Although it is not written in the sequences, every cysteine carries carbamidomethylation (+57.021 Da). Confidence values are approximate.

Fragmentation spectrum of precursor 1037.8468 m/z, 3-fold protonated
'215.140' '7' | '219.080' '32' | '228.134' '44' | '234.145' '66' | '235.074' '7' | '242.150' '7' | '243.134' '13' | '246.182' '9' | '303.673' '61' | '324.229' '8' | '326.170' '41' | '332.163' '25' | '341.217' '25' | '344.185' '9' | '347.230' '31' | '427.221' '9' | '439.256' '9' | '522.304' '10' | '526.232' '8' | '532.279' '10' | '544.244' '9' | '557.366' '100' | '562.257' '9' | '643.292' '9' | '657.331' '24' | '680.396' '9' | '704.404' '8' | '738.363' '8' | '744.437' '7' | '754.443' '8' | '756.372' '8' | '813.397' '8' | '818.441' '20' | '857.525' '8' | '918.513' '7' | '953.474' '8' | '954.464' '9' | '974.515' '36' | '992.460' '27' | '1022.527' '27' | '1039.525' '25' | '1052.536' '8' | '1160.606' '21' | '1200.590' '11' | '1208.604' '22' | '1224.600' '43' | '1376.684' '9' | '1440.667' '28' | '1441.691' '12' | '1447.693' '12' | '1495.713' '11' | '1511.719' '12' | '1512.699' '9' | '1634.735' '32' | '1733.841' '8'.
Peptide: SMIETLTDTPVELGIASEWGYNM(+15.99)PLLSK (0.90)
Formula: C138H219N31O46S2
Mass error: -0.2 ppm
Backbone bonds with an ion: 12 of 27
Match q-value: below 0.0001
From protein: Glutamine--fructose-6-phosphate aminotransferase [isomerizing] (glmS, Q8DTY0)
Observed mass: 3110.519 Da
Identified fragments: 215.140 TL internal; 219.080 b2+; 234.145 y2+; 242.150 GIA internal; 243.134 IE internal; 324.229 PLL internal; 326.170 PVE internal; 332.163 b3+; 344.185 y6-NH3++; 347.230 y3+; 427.221 TPVE internal; 439.256 PVEL internal; 544.244 b5-H2O+; 557.366 y5+; 562.257 b5+; 657.331 b6-H2O+; 704.404 y6+; 754.443 y7-CH4SO+; 756.372 y13++; 818.441 y7+; 953.474 y17-H2O++; 992.460 b9+; 1160.606 y10-CH4SO+; 1224.600 y10+; 1376.684 y12-CH4SO+; 1440.667 y12+; 1511.719 y13+

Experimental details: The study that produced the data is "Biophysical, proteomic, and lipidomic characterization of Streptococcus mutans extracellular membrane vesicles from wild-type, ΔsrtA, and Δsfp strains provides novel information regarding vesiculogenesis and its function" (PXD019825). Organism: Streptococcus mutans serotype C. Recorded for this sample: material: cytoplasmic membrane; medium: Terleckyj defined medium; genotype: wild type. Cleavage enzyme: trypsin. The peptides were measured on Q Exactive HF.